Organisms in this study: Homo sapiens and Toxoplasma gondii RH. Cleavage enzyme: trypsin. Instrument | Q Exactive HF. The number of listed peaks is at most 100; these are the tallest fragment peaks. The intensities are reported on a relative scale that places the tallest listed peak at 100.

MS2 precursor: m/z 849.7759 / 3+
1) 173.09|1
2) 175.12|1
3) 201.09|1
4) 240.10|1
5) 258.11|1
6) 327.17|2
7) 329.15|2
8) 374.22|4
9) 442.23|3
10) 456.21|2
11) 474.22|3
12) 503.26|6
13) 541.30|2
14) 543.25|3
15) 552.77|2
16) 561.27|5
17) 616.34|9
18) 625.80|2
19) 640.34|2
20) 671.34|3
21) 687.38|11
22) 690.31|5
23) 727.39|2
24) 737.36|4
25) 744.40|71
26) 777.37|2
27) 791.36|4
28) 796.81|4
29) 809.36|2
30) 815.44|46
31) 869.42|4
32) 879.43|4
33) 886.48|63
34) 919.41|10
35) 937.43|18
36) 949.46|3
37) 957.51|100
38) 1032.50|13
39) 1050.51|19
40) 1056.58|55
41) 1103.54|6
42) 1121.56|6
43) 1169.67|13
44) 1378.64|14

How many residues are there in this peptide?
Length: 25 residues.

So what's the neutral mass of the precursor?
Taking the proton mass 1.00728 off the m/z and then multiplying by 3 gives 2546.306 Da.

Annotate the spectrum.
{"y1 +R": 175.12, "y3 +AQ": 374.22, "y4 +E": 503.26, "y5 +L": 616.34, "y6 +A": 687.38, "y7 +G": 744.40, "y8 +A": 815.44, "y9 +A": 886.48, "y10 +A": 957.51, "y11 +V": 1056.58, "y12 +L": 1169.67, "b2 +TA": 173.09, "b5 +TAE": 474.22, "b8 +SFT": 809.36, "b9 +Q": 937.43, "b10 +I": 1050.51, "b11 +A": 1121.56, "b13 +EQ": 1378.64, "b4-H2O": 327.17, "b5-H2O": 456.21, "b7-H2O": 690.31, "b8-H2O": 791.36, "b9-H2O": 919.41, "b10-H2O": 1032.50, "b11-H2O": 1103.54, "int. AE": 201.09, "int. EQ-H2O": 240.10, "int. EQ": 258.11, "int. AEQ": 329.15, "int. QIAE": 442.23}

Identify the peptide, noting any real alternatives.
TATAESFTQIAEQLVAAAGALEAQR - 99%

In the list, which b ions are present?
b2, b5, b8, b9, b10, b11 and b13.

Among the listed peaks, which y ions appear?
y1, y3, y4, y5, y6, y7, y8, y9, y10, y11 and y12.

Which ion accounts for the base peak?
You are looking at y10 at m/z 957.51, which corresponds to the last 10 residues (AAAGALEAQR), charge 1+.

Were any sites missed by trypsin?
None were missed.